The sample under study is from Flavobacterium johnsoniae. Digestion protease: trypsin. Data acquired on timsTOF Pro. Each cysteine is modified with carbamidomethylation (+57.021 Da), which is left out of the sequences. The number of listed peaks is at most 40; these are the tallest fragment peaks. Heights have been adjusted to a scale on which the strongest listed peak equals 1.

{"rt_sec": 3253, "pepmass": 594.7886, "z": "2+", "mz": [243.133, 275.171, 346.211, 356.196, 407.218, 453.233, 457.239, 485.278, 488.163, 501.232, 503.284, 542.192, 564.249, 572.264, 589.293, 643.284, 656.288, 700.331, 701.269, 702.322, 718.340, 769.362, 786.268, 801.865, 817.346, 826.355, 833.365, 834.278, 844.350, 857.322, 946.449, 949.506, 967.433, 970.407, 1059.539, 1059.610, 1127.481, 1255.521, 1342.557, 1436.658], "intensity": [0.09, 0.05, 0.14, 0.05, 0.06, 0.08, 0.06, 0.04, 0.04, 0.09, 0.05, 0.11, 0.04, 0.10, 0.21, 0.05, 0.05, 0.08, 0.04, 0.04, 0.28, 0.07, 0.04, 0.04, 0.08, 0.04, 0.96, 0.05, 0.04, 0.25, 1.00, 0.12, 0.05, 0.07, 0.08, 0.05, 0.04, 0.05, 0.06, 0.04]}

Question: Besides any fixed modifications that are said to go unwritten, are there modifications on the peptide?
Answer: None to report.

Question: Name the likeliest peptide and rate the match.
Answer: ELIDENEAAGK (firm, 99%)

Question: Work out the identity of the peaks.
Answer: 243.133 -> b2, 275.171 -> y3, 346.211 -> y4, 453.233 -> b4-H2O, 457.239 -> y5-H2O, 488.163 -> internal DENE, 572.264 -> y6-NH3, 589.293 -> y6, 700.331 -> y7-H2O, 718.340 -> y7, 826.355 -> b7-NH3, 833.365 -> y8, 946.449 -> y9, 967.433 -> b9-H2O, 1059.539 -> y10

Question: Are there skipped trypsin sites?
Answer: Zero missed sites.

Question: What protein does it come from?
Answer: Ferritin (SAMN05444388_109126, A0A1M5S586), residues 151 to 161.

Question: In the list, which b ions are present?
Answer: b2.